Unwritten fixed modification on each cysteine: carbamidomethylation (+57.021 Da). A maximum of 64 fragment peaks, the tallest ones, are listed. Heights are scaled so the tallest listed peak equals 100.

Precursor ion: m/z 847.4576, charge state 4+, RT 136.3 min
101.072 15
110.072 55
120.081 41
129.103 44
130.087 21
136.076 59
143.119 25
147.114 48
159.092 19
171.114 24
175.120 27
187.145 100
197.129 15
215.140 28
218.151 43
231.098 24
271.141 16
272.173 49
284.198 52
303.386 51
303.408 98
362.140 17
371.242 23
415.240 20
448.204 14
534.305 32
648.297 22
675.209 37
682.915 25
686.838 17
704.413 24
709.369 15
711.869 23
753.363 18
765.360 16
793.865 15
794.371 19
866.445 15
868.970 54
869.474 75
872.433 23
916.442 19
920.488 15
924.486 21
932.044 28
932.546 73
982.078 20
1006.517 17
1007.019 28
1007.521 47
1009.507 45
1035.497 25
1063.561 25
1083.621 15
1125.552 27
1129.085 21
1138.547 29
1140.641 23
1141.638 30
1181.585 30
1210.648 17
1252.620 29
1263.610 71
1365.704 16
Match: AALDAAGLKGEQVDTVIVGNVIASSSTDGIYVPR (high, 90%)
Mods: none
Explained intensity: 19%
Cleavages seen: 10 of 33
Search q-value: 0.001
Species: Drosophila melanogaster
Assignments: 101.072 -> imm(Q), 136.076 -> imm(Y), 175.120 -> y1, 272.173 -> y2, 371.242 -> y3, 534.305 -> y4, 704.413 -> y6, 711.869 -> b15-H2O^2+, 920.488 -> y8, 1007.521 -> y9, 1181.585 -> y11, 1252.620 -> y12, 1365.704 -> y13

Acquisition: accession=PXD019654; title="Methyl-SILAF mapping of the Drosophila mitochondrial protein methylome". The origin of the sample is Drosophila melanogaster. Cleavage enzyme: trypsin. Peptide fragmentation: HCD.